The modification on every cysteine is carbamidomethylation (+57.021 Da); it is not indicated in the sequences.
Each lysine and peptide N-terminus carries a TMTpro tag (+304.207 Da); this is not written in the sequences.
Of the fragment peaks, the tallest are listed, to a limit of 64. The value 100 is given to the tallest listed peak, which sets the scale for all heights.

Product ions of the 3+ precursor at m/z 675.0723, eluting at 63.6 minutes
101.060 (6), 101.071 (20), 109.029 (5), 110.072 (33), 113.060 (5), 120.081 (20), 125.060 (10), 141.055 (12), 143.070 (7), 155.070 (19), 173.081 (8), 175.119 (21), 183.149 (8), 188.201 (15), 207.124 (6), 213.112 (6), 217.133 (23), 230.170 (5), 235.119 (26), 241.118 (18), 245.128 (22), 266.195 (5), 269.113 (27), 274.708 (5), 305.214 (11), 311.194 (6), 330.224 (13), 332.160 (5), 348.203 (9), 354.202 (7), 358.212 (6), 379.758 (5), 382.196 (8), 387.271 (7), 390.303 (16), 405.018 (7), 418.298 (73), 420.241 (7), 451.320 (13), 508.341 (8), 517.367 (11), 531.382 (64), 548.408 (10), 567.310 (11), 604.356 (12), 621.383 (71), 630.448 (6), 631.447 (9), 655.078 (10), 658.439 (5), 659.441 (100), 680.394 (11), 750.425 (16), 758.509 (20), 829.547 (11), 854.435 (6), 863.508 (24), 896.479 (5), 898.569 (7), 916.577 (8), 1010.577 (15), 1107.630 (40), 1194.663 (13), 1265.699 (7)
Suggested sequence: LLQVASPFLEPHLVR (high)
Mods: only the fixed ones
Formula: C89[13C]7H156N22[15N]2O23
Bonds covered: 12 of 14
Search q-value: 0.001
Species: Homo sapiens
Annotation: 101.07 is Imm-Q, 110.07 is Imm-H, 120.08 is Imm-F, 175.12 is y1, 207.12 is int(PH-CO), 217.13 is int(PF-CO), 235.12 is int(PH), 245.13 is int(PF), 305.21 is intact tag, 311.19 is y5²⁺, 332.16 is int(SPF), 348.20 is int(PHL), 358.21 is int(PFL), 387.27 is y3, 390.30 is a1, 418.30 is b1, 531.38 is b2, 604.36 is y5-NH3, 621.38 is y5, 631.45 is a3, 659.44 is b3, 750.43 is y6, 758.51 is b4, 829.55 is b5, 863.51 is y7, 898.57 is b6-H2O, 916.58 is b6, 1010.58 is y8, 1107.63 is y9, 1194.66 is y10, 1265.70 is y11

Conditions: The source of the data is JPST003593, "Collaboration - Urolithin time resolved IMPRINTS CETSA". Taxonomy: Homo sapiens. The sample: strain: HEK293; material: cells; fraction: 2. The proteins were cleaved with trypsin. Fragmentation by HCD; spectra measured on Q Exactive.